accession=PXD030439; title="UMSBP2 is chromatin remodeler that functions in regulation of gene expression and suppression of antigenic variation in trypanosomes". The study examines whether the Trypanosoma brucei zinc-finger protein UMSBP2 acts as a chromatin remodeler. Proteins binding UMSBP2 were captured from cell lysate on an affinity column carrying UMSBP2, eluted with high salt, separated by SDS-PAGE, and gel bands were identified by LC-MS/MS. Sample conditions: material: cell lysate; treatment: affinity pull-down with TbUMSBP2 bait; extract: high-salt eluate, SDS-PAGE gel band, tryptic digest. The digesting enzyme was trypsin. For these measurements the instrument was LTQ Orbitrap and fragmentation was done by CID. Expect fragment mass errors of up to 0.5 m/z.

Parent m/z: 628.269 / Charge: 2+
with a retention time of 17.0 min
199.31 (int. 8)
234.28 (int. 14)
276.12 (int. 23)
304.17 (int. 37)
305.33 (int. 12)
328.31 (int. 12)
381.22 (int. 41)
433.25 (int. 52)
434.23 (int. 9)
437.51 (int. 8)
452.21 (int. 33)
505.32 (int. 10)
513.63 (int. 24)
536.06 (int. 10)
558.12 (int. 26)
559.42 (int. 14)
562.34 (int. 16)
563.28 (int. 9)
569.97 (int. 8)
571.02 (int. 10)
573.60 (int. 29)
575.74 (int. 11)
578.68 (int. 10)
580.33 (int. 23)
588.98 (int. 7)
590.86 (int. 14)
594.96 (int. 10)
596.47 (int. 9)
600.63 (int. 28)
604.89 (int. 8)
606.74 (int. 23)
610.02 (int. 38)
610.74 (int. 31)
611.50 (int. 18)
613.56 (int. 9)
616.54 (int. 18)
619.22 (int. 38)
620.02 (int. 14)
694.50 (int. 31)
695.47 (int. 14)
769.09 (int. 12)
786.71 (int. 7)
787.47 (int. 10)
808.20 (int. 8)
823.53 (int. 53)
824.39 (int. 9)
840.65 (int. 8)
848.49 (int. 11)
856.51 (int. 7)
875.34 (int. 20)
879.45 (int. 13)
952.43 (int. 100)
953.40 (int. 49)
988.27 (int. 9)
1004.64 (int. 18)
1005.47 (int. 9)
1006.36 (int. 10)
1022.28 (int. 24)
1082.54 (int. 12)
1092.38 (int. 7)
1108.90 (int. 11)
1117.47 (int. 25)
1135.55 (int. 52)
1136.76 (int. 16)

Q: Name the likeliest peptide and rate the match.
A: C[Carbamidomethyl]E[Methyl]EENQAFSK - high, 90%

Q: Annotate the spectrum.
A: y2 = 234.28, y3 = 381.22, y4 = 452.21, y5 = 580.33, y6 = 694.50, y7 = 823.53, y8 = 952.43, b2 = 304.17, b3 = 433.25, b7 = 875.34, b8 = 1022.28, b9-NH3 = 1092.38, a2 = 276.12, b4 or y5-H2O = 562.34, parent-H2O++ = 619.22, b3 13C = 434.23, y6 13C = 695.47, y7 13C = 824.39, y8 13C = 953.40

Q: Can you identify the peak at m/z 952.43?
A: That's y8 at m/z 952.43, in other words the last 8 residues (EENQAFSK), charge 1+.

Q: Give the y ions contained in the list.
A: y2, y3, y4, y5, y6, y7 and y8.